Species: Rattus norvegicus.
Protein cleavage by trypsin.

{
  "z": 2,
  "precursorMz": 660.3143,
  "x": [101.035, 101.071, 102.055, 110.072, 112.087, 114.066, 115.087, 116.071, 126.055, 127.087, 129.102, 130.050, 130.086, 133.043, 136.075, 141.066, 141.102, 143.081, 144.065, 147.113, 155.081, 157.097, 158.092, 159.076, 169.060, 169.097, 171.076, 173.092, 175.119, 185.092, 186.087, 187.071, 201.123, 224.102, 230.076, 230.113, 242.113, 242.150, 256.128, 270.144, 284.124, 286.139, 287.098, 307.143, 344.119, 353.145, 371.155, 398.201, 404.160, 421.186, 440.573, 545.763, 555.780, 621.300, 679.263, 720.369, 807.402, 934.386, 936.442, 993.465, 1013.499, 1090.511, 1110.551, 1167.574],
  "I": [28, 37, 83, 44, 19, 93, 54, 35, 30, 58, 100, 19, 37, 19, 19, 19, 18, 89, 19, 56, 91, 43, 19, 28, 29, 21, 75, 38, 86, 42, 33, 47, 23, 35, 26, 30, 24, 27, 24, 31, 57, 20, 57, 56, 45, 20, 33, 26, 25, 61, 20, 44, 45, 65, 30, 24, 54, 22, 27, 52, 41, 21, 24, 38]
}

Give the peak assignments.
147.113 [y1 +K]; 307.143 [y2 +C[Carbamidomethyl]]; 421.186 [y3 +N]; 621.300 [y5 +SI]; 720.369 [y6 +V]; 807.402 [y7 +S]; 936.442 [y8 +E]; 993.465 [y9 +G]; 1090.511 [y10 +P]; 545.763 [y10^2+]; 143.081 [b2 +AA]; 230.113 [b3 +S]; 129.102 [y1-H2O]; 130.086 [y1-NH3]; 404.160 [y3-NH3]; 115.087 [a2]; 224.102 [int(SPG-H2O)]; 242.113 [int(SPG)]; 256.128 [int(ASP)]; 284.124 [int(PGE)]; 371.155 [int(SPGE)]; 102.055 [E immonium]; 133.043 [C(cam) immonium]

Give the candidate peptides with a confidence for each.
AASPGESVSINC[Carbamidomethyl]K
How sure: 99%

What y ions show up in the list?
y1, y2, y3, y5, y6, y7, y8, y9 and y10.

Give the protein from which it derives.
RCG47027 (rCG_47027, A6KUH4), residues 41 to 53 (not unique: other genes encoding it, 1).

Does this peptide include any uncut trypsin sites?
Zero missed sites.